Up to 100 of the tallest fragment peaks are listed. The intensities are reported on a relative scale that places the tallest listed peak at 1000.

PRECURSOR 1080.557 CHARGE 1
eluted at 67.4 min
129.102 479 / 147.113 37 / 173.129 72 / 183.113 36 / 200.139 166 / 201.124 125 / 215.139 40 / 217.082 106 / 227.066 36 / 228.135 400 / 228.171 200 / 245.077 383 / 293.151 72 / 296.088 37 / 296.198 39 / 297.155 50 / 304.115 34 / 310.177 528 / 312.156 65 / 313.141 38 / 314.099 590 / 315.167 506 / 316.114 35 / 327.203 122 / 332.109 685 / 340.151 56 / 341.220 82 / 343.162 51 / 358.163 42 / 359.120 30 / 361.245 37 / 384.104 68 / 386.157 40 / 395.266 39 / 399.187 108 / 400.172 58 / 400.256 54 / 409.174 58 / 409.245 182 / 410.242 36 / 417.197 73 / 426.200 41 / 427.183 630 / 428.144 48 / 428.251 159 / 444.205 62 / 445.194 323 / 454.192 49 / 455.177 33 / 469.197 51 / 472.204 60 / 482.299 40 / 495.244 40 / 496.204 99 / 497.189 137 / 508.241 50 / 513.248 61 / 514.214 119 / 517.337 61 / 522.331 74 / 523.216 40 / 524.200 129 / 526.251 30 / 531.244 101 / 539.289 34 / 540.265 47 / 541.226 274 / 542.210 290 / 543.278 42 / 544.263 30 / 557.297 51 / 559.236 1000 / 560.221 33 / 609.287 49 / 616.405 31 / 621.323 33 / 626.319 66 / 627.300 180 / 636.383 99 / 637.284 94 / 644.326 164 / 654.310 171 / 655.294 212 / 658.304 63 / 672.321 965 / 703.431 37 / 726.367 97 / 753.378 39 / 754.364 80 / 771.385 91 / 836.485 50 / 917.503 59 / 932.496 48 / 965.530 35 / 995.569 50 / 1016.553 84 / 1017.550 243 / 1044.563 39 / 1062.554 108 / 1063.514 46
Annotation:
y(1) 147.113
y(2) 310.177
y(3) 409.245
y(4) 522.331
y(8) 965.530
b(4) 444.205
b(5) 559.236
b(6) 672.321
b(7) 771.385
y(1)-H2O 129.102
b(4)-H2O 426.200
b(4)-NH3 427.183
b(5)-H2O 541.226
b(5)-NH3 542.210
b(6)-H2O 654.310
b(6)-NH3 655.294
b(7)-H2O 753.378
b(7)-NH3 754.364
a(5) 531.244
a(6) 644.326
parent-H2O 1062.554
Peptide call: DQISDIVYK
Certainty: 0.55
Other possibilities: EDKADLVKY (0.35)
Another sequence also explains some of the peaks.

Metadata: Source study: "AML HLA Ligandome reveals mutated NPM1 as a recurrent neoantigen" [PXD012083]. Derived from Homo sapiens. Sample details: clinical group: acute myeloid leukemia; extract: HLA-bound peptides (immunoprecipitation). Which protease was used? None; the peptides were measured undigested. Fragmentation type: HCD.